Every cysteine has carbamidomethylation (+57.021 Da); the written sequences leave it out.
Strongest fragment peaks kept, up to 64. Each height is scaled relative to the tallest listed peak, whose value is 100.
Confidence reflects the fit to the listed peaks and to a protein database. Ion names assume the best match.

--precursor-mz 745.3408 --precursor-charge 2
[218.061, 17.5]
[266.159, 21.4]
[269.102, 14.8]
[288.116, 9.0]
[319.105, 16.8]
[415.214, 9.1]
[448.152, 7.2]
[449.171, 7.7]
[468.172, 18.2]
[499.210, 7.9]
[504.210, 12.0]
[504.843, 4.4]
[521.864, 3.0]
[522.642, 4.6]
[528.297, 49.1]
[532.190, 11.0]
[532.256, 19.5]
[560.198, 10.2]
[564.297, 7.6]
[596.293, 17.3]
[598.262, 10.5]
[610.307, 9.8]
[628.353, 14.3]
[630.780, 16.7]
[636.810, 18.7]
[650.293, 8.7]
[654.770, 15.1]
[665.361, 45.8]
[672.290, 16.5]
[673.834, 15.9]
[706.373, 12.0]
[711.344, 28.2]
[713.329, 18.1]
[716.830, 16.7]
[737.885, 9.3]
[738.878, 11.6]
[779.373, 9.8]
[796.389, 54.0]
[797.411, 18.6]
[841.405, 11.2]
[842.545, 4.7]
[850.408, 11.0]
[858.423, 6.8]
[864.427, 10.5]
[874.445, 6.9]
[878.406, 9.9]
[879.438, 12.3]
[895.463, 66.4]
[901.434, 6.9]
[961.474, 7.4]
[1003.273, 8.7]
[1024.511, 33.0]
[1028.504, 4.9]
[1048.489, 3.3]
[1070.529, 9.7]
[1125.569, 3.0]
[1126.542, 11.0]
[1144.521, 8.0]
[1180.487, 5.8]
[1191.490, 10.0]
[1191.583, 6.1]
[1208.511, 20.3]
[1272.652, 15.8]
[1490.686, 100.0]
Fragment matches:
b2: 218.061
y3: 415.214
y4: 528.297
y10^2: 636.810
y5: 665.361
b11^2: 672.290
y11^2: 716.830
y6-NH3: 779.373
y6: 796.389
y7: 895.463
y8: 1024.511
y9: 1125.569
Candidate sequences:
1. GCFTEVMHLMHK [firm, 99%]
PTMs: only the fixed ones; Elemental formula: C64H100N18O17S3; Calculated mass: 1488.6676 Da; Error: -0.4 ppm; Explained intensity: 34%; Bonds covered: 10 of 11; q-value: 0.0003; Protein: Cation channel sperm-associated targeting subunit tau (C2cd6, A0A5F8MPU3); Location: 260-271; Observed mass: 1488.667 Da; Order not shown by the fragments: M10-H11

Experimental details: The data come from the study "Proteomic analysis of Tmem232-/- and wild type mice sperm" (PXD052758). Taxonomy: Mus musculus. Conditions of this sample: material: sperm from caudal epididymis; time: 8 weeks old; multiplexed genotypes: Tmem232 knockout and wild type. Digestion of the proteins employed trypsin. MS/MS acquired on timsTOF Pro. Fragment peaks have been charge-reduced to 1+ wherever their charge could be determined.